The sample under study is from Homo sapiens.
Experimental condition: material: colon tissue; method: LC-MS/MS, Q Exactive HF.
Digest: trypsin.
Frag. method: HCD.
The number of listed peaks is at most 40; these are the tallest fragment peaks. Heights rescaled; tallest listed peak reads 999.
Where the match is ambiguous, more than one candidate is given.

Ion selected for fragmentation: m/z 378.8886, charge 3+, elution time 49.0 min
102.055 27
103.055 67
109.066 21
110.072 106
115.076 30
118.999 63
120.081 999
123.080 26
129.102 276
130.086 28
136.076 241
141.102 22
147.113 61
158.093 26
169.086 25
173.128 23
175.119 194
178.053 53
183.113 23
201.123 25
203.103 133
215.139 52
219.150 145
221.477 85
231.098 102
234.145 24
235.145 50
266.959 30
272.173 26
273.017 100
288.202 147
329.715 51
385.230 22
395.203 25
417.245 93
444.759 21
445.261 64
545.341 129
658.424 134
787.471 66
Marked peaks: {"y1 +R": 175.119, "y2 +L": 288.202, "y3 +E": 417.245, "y4 +K": 545.341, "y5 +L": 658.424, "y5^2": 329.715, "y6 +E": 787.471, "y7^2 +T": 444.759, "y1-17": 158.093, "y6-18^2": 385.230, "a2": 219.150, "VT-28 internal": 173.128, "VT-18 internal": 183.113, "VT internal": 201.123, "TE-28 internal": 203.103, "TE internal": 231.098, "imm. E": 102.055, "imm. F": 120.081}
Plausible peptides:
- FVTELKELR (99%)
Molecular formula: C52H87N13O15 | Precursor error: -0.4 ppm | Explained intensity: 62% | Protein: Protein furry homolog-like (FRYL, O94915) | Protein's organism: Homo sapiens | Observed mass: 1133.644 Da | Stretches of unproven order: F1-V2